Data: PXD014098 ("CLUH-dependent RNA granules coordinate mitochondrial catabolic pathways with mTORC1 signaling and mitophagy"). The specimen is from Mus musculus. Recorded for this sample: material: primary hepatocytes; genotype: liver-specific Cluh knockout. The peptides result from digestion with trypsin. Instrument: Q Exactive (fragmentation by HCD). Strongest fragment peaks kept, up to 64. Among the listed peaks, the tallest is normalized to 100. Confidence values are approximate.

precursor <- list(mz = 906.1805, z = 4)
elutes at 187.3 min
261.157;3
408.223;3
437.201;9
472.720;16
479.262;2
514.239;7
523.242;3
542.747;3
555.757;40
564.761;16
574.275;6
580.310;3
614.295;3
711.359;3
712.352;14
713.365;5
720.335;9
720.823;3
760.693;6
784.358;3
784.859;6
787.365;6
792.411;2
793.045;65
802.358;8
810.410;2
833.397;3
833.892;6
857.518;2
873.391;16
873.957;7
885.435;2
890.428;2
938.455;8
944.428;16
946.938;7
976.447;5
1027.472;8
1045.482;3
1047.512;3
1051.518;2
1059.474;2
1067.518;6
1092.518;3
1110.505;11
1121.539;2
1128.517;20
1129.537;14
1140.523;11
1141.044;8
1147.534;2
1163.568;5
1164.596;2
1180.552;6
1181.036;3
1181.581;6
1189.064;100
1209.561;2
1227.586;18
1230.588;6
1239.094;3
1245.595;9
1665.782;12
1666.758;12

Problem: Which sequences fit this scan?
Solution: M(+15.99)LHFQEAATTVPPMC(+57.02)LLPNSHYEQVMTAFGGK
Assignment confidence: confident
Lower-ranked matches: nothing close

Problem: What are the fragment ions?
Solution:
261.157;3 [y3]
408.223;3 [y4]
437.201;9 [b7²⁺]
472.720;16 [b8²⁺]
479.262;2 [y5]
514.239;7 [b9-H2O²⁺]
523.242;3 [b9²⁺]
542.747;3 [?]
555.757;40 [?]
564.761;16 [b10-H2O²⁺]
574.275;6 [?]
580.310;3 [y6]
614.295;3 [b11-H2O²⁺]
711.359;3 [y7]
712.352;14 [PPMC(+57.02)LL internal]
713.365;5 [?]
720.335;9 [?]
720.823;3 [?]
760.693;6 [y20³⁺]
784.358;3 [b6-H2O]
784.859;6 [y14²⁺]
787.365;6 [?]
792.411;2 [y8-H2O]
793.045;65 [y21³⁺]
802.358;8 [b6]
810.410;2 [y8]
833.397;3 [y15²⁺]
833.892;6 [?]
857.518;2 [?]
873.391;16 [b7]
873.957;7 [?]
885.435;2 [?]
890.428;2 [?]
938.455;8 [?]
944.428;16 [b8]
946.938;7 [?]
976.447;5 [?]
1027.472;8 [b9-H2O]
1045.482;3 [b9]
1047.512;3 [?]
1051.518;2 [?]
1059.474;2 [?]
1067.518;6 [y10]
1092.518;3 [?]
1110.505;11 [?]
1121.539;2 [?]
1128.517;20 [b10-H2O]
1129.537;14 [?]
1140.523;11 [y20²⁺]
1141.044;8 [?]
1147.534;2 [?]
1163.568;5 [?]
1164.596;2 [?]
1180.552;6 [y21-NH3²⁺]
1181.036;3 [?]
1181.581;6 [?]
1189.064;100 [y21²⁺]
1209.561;2 [?]
1227.586;18 [b11-H2O]
1230.588;6 [y11]
1239.094;3 [?]
1245.595;9 [b11]
1665.782;12 [y15]
1666.758;12 [?]

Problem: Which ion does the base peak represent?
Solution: The ion observed at m/z 1189.064 is y21²⁺. It represents the last 21 residues (PPMCLLPNSHYEQVMTAFGGK), charge 2+.

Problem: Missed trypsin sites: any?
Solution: It has none.

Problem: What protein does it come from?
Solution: 2-hydroxyacyl-CoA lyase 1 (Hacl1, Q9QXE0), residues 500 to 531.